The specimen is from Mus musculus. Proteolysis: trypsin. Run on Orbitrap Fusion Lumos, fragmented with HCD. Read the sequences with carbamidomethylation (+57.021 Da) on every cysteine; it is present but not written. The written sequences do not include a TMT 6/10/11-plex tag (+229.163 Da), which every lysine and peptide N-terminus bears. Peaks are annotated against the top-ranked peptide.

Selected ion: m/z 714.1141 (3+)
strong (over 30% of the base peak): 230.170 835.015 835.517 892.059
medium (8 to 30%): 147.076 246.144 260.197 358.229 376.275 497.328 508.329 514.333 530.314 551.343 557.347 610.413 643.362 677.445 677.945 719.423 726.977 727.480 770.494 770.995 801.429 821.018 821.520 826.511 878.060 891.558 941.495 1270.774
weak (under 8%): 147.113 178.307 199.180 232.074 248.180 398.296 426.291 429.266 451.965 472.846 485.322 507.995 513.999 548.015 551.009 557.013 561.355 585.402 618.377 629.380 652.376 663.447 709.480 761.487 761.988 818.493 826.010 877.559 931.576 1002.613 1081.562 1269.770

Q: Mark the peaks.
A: 147.076 y(1) | 246.144 y(2) | 472.846 b(2)^2 | 585.402 b(5)^2 | 677.445 b(7)^2 | 726.977 b(8)^2 | 770.494 b(9)^2 | 835.015 b(10)^2 | 891.558 b(11)^2 | 761.487 b(9)-H2O^2 | 761.988 b(9)-NH3^2 | 826.010 b(10)-H2O^2 | 230.170 whole tag | 677.945 b(7)^2 isotope | 727.480 b(8)^2 isotope | 770.995 b(9)^2 isotope | 835.517 b(10)^2 isotope

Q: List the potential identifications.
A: KKPAGPSVSELIVQ - near certain